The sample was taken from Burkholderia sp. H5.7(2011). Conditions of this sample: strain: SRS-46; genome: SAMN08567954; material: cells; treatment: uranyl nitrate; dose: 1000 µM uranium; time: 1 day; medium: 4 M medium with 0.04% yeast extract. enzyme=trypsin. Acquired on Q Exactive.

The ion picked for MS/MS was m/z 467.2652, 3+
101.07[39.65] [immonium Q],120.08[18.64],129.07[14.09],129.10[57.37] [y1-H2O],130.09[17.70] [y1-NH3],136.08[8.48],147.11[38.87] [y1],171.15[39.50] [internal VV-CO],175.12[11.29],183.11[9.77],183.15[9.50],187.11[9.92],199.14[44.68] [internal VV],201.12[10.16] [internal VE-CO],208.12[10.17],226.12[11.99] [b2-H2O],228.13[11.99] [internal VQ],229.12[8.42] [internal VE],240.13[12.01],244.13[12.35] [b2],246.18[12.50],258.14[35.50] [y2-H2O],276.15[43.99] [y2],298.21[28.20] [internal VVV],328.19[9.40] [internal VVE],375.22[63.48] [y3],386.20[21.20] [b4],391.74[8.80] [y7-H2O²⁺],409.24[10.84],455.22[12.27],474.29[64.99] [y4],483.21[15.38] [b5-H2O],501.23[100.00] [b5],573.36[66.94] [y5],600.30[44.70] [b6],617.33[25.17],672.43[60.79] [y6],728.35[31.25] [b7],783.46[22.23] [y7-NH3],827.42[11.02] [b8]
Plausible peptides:
1. DKAADVQVVVVEK, confident
Modifications: none
Chemical formula: C61H106N16O21
Explained intensity: 85%
Backbone bonds with an ion: 10 of 12
Measured neutral mass: 1398.774 Da
Residues the ladder does not order: D1-K2